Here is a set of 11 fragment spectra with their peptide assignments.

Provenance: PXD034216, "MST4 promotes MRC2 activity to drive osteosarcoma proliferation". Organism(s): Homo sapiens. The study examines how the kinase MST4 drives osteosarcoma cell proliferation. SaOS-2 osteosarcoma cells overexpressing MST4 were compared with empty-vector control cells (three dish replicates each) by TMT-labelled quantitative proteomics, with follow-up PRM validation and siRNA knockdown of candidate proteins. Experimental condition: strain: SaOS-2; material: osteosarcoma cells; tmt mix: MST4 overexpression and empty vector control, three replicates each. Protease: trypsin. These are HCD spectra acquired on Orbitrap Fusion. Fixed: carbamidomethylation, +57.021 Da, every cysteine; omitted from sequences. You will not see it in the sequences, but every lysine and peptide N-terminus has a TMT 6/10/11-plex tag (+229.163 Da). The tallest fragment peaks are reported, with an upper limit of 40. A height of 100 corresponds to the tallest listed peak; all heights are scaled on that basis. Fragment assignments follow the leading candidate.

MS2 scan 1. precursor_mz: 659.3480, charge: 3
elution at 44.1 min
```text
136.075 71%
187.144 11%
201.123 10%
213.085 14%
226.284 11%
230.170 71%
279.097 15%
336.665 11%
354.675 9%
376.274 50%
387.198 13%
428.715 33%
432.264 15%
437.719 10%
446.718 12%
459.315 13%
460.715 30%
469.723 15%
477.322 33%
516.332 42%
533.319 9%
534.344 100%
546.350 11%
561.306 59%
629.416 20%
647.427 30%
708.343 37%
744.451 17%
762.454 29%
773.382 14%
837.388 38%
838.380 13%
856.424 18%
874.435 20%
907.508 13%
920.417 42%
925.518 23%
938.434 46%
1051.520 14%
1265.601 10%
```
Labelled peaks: y_1 at 376.274, y_2 at 477.322, y_3 at 534.344, y_4 at 647.427, y_5 at 762.454, y_6 at 925.518, b_2 at 432.264, b_3 at 561.306, b_4 at 708.343, b_5 at 837.388, b_6 at 938.434, b_7 at 1051.520, y_2-H2O at 459.315, y_3-H2O at 516.332, y_4-H2O at 629.416, y_5-H2O at 744.451, y_6-H2O at 907.508, b_5-CH4SO at 773.382, b_6-CH4SO at 874.435, b_6-H2O at 920.417, b_9-CH4SO at 1265.601, YD internal at 279.097, imm(Y) at 136.075, intact tag at 230.170
Sequence: TTEM[Oxidation]ETIYDLGTK (confidence 0.99)
Bonds covered: 11 of 12
Organism: Homo sapiens
Residues whose order the peaks leave open: T1-T2

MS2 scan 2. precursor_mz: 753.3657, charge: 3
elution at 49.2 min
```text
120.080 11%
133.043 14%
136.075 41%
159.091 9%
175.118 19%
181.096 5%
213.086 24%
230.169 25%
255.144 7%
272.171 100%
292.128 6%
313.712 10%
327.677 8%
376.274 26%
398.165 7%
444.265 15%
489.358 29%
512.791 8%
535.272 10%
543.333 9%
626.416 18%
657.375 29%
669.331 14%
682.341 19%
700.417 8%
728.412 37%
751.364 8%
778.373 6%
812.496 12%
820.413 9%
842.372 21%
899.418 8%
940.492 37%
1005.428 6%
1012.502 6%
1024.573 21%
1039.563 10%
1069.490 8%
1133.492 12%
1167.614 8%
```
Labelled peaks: y_1 at 175.118, y_2 at 272.171, y_6 at 669.331, y_8 at 899.418, y_9 at 1012.502, b_3 at 535.272, b_4 at 682.341, b_5 at 842.372, b_6 at 1005.428, b_7 at 1133.492, y_2-NH3 at 255.144, b_5-CH4SO at 778.373, b_7-CH4SO at 1069.490, DP internal at 213.086, YQ internal at 292.128, PNAD internal at 398.165, imm(F) at 120.080, imm(C(cam)) at 133.043, imm(Y) at 136.075, intact tag at 230.169
Sequence: TM[Oxidation]GFCYQILTEPNADPR (confidence 0.99)
Bonds covered: 10 of 16
Organism: Homo sapiens
Residues whose order the peaks leave open: T1-G3, T10-E11, P12-D15

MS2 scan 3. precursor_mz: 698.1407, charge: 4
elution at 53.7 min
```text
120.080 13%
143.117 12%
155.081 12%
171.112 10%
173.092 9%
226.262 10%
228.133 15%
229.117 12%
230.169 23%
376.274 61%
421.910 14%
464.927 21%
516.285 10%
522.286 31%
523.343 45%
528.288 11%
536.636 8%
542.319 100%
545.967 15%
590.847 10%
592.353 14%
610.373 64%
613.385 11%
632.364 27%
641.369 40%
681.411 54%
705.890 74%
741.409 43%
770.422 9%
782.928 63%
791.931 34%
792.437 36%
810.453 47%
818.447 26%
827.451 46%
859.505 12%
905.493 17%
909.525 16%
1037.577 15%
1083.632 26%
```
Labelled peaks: y_1 at 376.274, y_2 at 523.343, y_3 at 610.373, y_4 at 681.411, y_5 at 810.453, y_6 at 909.525, y_8 at 1037.577, b_8 at 1083.632, b_8++ at 542.319, b_9++ at 590.847, b_10++ at 641.369, b_11++ at 705.890, b_12++ at 741.409, b_13++ at 791.931, b_14++ at 827.451, b_16++ at 905.493, y_5-H2O at 792.437, b_10-H2O++ at 632.364, b_13-H2O++ at 782.928, b_14-H2O++ at 818.447, AV-CO internal at 143.117, AT-H2O internal at 155.081, AV internal at 171.112, AT internal at 173.092, AVG internal at 228.133, VE internal at 229.117, imm(F) at 120.080, intact tag at 230.169
Sequence: RLAPITSDPTEATAVGAVEASFK (confidence 0.99)
Bonds covered: 15 of 22
Organism: Homo sapiens
Residues whose order the peaks leave open: R1-D8

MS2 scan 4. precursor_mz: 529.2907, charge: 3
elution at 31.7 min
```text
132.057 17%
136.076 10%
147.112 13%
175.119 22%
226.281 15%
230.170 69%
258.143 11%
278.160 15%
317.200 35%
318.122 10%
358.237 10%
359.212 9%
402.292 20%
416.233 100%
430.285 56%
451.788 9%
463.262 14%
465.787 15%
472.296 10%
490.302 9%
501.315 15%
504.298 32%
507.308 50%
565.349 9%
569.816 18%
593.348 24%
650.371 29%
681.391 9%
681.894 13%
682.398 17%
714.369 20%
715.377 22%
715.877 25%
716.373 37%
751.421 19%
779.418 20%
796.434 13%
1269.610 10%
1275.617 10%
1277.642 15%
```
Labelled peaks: y_1 at 175.119, b_4++ at 504.298, b_5++ at 569.816, y_2-NH3 at 318.122, imm(Y) at 136.076, intact tag at 230.170
Sequence: QKYEMLCR (confidence 0.90)
Bonds covered: 3 of 7
Organism: Homo sapiens
Residues whose order the peaks leave open: Q1-E4, L6-C7

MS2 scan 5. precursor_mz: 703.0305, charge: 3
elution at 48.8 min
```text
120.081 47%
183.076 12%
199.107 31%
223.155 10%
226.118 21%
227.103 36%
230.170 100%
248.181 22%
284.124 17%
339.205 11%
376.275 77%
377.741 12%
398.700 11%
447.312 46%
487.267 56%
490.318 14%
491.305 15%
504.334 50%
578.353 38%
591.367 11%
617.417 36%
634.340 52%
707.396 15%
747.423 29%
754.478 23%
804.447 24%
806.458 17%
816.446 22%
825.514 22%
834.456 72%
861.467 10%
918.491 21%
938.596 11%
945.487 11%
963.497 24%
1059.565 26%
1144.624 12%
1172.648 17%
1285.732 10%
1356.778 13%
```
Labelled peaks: y_1 at 376.275, y_2 at 447.312, y_3 at 578.353, y_4 at 707.396, y_5 at 804.447, y_6 at 861.467, y_7 at 918.491, b_3 at 487.267, b_4 at 634.340, b_5 at 747.423, b_6 at 834.456, b_7 at 963.497, b_6-H2O at 816.446, b_7-H2O at 945.487, a_6 at 806.458, EP-CO internal at 199.107, EP internal at 227.103, PEG internal at 284.124, imm(F) at 120.081, intact tag at 230.170
Sequence: AADFLSEPEGGPEMAK (confidence 0.99)
Bonds covered: 12 of 15
Organism: Homo sapiens
Residues whose order the peaks leave open: A1-D3, P8-E9

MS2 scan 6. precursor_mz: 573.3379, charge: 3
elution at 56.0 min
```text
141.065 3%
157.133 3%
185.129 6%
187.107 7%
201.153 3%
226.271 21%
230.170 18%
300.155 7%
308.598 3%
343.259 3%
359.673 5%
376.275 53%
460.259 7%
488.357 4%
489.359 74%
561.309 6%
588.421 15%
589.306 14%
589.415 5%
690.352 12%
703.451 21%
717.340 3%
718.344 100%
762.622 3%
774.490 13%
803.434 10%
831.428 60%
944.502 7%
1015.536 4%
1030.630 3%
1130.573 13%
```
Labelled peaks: y_1 at 376.275, y_2 at 489.359, y_3 at 588.421, y_4 at 703.451, y_5 at 774.490, b_2 at 460.259, b_3 at 589.306, b_4 at 718.344, b_5 at 831.428, b_6 at 944.502, b_8 at 1130.573, a_3 at 561.309, a_4 at 690.352, a_5 at 803.434, LA-CO internal at 157.133, LA internal at 185.129, LAD internal at 300.155, intact tag at 230.170
Sequence: ETEEILADVLK (confidence 0.99)
Bonds covered: 9 of 10
Organism: Homo sapiens
Residues whose order the peaks leave open: E1-T2

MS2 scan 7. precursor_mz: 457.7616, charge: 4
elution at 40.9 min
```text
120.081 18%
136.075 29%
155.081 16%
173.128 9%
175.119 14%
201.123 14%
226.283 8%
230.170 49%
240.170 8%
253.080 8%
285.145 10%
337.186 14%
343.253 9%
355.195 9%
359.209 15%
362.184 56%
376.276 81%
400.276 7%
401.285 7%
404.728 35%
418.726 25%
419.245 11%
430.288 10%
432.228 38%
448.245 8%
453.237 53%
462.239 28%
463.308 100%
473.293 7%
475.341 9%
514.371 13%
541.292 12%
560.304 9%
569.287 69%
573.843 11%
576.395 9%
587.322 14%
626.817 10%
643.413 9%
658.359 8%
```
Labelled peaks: y_1 at 376.276, y_2 at 463.308, y_3 at 576.395, b_2 at 432.228, b_3 at 569.287, b_3++ at 285.145, b_5++ at 362.184, b_6++ at 418.726, b_7++ at 462.239, b_10++ at 626.817, b_7-H2O++ at 453.237, b_9-H2O++ at 560.304, a_3 at 541.292, PG internal at 155.081, IS-CO internal at 173.128, IS internal at 201.123, PGIS internal at 355.195, intact tag at 230.170
Sequence: SDHPGISITDLSK (confidence 0.99)
Bonds covered: 8 of 12
Organism: Homo sapiens
Residues whose order the peaks leave open: S1-D2, P4-G5, I8-D10

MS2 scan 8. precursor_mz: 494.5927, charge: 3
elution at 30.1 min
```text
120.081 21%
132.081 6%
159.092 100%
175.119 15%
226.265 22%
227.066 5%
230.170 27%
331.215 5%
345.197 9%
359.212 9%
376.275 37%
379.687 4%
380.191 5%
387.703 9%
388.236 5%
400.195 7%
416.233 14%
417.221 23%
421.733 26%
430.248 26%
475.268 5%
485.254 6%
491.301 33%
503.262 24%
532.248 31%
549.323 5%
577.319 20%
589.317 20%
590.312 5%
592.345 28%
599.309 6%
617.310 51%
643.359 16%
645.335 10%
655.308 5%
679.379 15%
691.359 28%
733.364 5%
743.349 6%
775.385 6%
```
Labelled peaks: y_1 at 376.275, y_2 at 491.301, y_3 at 592.345, y_4 at 679.379, b_1 at 345.197, b_2 at 416.233, b_3 at 503.262, b_4 at 617.310, b_3-H2O at 485.254, b_4-H2O at 599.309, a_2 at 388.236, a_3 at 475.268, a_4 at 589.317, imm(W) at 159.092, intact tag at 230.170
Sequence: DASNWSTDK (confidence 0.99)
Bonds covered: 8 of 8
Organism: Homo sapiens
Residues whose order the peaks leave open: none

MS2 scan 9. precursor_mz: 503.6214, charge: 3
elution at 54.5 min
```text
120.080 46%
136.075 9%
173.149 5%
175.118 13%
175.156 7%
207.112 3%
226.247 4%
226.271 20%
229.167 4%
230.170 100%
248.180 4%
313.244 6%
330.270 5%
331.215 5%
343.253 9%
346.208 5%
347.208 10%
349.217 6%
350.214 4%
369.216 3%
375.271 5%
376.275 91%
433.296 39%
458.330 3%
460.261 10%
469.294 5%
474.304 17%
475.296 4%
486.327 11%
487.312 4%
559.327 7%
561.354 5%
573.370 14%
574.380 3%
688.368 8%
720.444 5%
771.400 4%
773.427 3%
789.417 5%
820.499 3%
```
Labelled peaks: y_1 at 175.118, y_4 at 474.304, y_5 at 573.370, y_6 at 720.444, b_1 at 331.215, b_2 at 460.261, b_3 at 559.327, b_4 at 688.368, b_5 at 789.417, b_5-H2O at 771.400, imm(F) at 120.080, intact tag at 230.170
Sequence: TEVETFVSLVR (confidence 0.99)
Bonds covered: 8 of 10
Organism: Homo sapiens
Residues whose order the peaks leave open: S8-V10

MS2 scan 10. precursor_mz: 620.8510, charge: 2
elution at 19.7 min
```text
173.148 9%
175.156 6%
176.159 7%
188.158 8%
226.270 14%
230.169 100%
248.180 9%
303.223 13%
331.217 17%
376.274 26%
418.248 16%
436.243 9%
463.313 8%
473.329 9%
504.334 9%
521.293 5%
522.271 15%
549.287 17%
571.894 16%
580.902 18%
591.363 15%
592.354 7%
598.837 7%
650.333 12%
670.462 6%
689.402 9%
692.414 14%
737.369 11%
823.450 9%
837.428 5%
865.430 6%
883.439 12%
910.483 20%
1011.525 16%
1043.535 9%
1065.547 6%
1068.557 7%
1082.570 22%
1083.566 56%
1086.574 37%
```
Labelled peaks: y_1 at 376.274, y_2 at 504.334, y_3 at 591.363, y_4 at 692.414, y_5 at 823.450, y_6 at 910.483, b_1 at 331.217, b_2 at 418.248, b_3 at 549.287, b_4 at 650.333, b_5 at 737.369, b_6 at 865.430, a_1 at 303.223, a_3 at 521.293, a_6 at 837.428, intact tag at 230.169
Sequence: TSMTSQK (confidence 0.99)
Bonds covered: 6 of 6
Organism: Homo sapiens
Residues whose order the peaks leave open: none

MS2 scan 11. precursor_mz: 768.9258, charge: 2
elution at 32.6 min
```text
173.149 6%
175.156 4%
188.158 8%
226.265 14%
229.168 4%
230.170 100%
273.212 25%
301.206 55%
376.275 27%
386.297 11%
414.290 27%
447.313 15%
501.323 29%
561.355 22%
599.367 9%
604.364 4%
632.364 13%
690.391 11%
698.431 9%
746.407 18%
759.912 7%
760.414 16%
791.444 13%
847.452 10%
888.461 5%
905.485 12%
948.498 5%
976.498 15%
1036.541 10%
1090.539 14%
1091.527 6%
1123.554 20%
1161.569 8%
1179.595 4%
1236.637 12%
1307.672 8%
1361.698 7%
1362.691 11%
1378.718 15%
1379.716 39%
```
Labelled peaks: y_1 at 376.275, y_2 at 447.313, y_3 at 561.355, y_4 at 690.391, y_5 at 791.444, y_6 at 905.485, y_7 at 1036.541, y_8 at 1123.554, y_9 at 1236.637, b_1 at 301.206, b_2 at 414.290, b_3 at 501.323, b_4 at 632.364, b_5 at 746.407, b_6 at 847.452, b_7 at 976.498, b_8 at 1090.539, b_9 at 1161.569, y_6-NH3 at 888.461, a_1 at 273.212, a_2 at 386.297, a_4 at 604.364, a_7 at 948.498, parent-H2O++ at 759.912, parent-NH3++ at 760.414, intact tag at 230.170
Sequence: ALSMNTENAK (confidence 0.99)
Bonds covered: 9 of 9
Residues whose order the peaks leave open: none